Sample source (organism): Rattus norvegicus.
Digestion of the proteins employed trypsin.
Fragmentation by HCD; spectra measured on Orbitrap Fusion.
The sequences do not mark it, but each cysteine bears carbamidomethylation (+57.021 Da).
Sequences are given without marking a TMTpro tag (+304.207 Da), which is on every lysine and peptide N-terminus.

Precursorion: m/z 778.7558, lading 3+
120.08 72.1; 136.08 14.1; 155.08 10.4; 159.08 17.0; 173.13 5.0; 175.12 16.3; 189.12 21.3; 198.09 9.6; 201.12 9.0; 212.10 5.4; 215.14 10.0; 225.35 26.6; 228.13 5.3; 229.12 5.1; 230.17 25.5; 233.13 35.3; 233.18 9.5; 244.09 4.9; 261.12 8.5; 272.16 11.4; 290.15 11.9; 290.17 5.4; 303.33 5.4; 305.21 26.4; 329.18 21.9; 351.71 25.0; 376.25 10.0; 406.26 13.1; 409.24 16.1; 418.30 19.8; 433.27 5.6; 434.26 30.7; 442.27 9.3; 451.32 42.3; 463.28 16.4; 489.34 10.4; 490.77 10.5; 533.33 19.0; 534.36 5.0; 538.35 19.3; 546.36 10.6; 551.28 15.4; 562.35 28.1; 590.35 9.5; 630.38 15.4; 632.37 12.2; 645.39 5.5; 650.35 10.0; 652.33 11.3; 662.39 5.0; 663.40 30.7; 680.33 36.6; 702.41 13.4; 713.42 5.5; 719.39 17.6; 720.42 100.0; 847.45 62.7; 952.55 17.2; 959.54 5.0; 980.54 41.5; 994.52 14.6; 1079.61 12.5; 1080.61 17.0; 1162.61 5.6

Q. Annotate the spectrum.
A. 451.32: y1+ | 538.35: y2+ | 418.30: b1+ | 533.33: b2+ | 590.35: b3+ | 719.39: b4+ | 847.45: b5+ | 994.52: b6+ | 1162.61: b8-H2O+ | 562.35: a3+ | 120.08: immonium F | 305.21: intact tag

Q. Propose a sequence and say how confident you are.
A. LDGEQFVSLLNEM[Oxidation]SK (very high)

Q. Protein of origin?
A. ATP-binding cassette, subfamily A (ABC1), member 8a (Abca8a, D3ZCF8), residues 821 to 835.